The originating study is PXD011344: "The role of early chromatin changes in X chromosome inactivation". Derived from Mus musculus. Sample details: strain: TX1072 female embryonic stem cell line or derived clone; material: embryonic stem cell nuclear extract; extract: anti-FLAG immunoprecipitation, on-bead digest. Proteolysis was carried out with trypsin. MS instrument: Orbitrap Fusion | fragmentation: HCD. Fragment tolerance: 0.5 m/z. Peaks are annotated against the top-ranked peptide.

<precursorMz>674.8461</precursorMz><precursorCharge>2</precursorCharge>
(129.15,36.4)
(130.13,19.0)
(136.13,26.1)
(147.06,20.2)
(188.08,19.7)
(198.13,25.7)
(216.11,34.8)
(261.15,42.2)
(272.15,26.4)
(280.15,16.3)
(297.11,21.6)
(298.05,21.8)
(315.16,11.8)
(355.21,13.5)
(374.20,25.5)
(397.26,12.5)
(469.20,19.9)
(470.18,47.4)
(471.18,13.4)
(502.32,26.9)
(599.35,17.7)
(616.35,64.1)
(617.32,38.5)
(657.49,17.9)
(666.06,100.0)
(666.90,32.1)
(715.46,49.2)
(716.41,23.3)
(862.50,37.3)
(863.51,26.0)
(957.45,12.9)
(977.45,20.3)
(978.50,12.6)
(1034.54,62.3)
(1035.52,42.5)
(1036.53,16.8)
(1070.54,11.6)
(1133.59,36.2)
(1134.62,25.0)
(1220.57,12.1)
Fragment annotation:
- 147.06: y1 +K
- 261.15: y2 +N
- 374.20: y3 +L
- 502.32: y5 +GA
- 616.35: y6 +N
- 715.46: y7 +V
- 862.50: y8 +F
- 977.45: y9 +D
- 1034.54: y10 +G
- 1133.59: y11 +V
- 1220.57: y12 +S
- 216.11: b2 +QS
- 315.16: b3 +V
- 129.15: y1-H2O
- 599.35: y6-NH3
- 198.13: b2-H2O
- 297.11: b3-H2O
- 298.05: b3-NH3
- 355.21: b4-NH3
- 469.20: b5-H2O
- 470.18: b5-NH3
- 957.45: b10-H2O
- 1070.54: b11-H2O
- 188.08: a2
- 666.06: p-H2O++
- 471.18: b5-NH3 M+1
- 716.41: y7 M+1
- 863.51: y8 M+1
- 978.50: y9 M+1
- 1035.52: y10 M+1
- 1134.62: y11 M+1
Peptide: QSVGDFVNGALNK [0.99]
Calculated monoisotopic mass: 1347.6783 Da
Error: -0.5 ppm
Share of listed intensity explained: 82%
Backbone bonds with an ion: 11 of 12
Source protein: Rho GTPase-activating protein 11A (Arhgap11a, Q80Y19)
Location: 283-295
Observed mass: 1347.678 Da
Order taken from the database: G9-A10